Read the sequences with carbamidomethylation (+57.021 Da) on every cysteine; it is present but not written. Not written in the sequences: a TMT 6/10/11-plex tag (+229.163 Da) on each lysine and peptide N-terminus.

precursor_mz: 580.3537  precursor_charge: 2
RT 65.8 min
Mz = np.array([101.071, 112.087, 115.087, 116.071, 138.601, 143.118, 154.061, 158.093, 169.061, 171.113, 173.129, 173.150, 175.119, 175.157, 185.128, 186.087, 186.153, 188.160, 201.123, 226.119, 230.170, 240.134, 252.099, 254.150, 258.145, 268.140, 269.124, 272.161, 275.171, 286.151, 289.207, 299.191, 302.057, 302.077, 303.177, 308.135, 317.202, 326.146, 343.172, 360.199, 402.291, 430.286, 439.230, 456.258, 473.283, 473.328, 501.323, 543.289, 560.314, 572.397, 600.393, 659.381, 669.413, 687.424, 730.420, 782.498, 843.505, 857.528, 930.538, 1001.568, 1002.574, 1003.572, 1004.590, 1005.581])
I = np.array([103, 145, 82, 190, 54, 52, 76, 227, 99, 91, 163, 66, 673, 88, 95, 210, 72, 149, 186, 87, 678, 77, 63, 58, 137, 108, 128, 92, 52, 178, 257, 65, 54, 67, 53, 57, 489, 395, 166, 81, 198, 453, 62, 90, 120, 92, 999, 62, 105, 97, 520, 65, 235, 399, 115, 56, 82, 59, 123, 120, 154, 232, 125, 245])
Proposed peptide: SLAVSLGQR
Probability: 0.99
Modified residues: only the fixed ones; Molecular formula: C47[13C]4H91N14[15N]O15; Precursor mass error: +0.4 ppm; Intensity explained: 71%; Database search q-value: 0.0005; Termini: one end was not made by the enzyme
Ion assignments: 175.12 y1, 303.18 y2, 360.20 y3, 473.28 y4, 560.31 y5, 659.38 y6, 730.42 y7, 843.51 y8, 317.20 b1, 430.29 b2, 501.32 b3, 600.39 b4, 687.42 b5, 857.53 b7, 158.09 y1-NH3, 286.15 y2-NH3, 343.17 y3-NH3, 456.26 y4-NH3, 543.29 y5-NH3, 669.41 b5-H2O, 782.50 b6-H2O, 289.21 a1, 402.29 a2, 473.33 a3, 572.40 a4, 143.12 int AV-CO, 171.11 int AV, 173.13 int SL-CO, 185.13 int LA, 186.09 int GQ, 201.12 int SL, 240.13 int AVS-H2O, 258.15 int AVS, 101.07 imm Q, 112.09 imm R-NH3, 230.17 intact tag

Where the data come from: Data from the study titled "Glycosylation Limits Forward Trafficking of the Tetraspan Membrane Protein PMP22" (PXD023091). The biological source of the sample is Homo sapiens. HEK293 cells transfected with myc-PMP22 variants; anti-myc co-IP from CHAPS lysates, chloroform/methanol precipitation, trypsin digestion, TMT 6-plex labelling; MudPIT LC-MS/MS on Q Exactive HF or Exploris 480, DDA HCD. Conditions of this sample: strain: HEK293; material: cell lysate; treatment: anti-myc co-immunoprecipitation (PMP22 bait); extract: anti-myc immunoprecipitate; method: TMT 6-plex, MudPIT LC-MS/MS. Digestion enzyme: trypsin. Fragmented by HCD.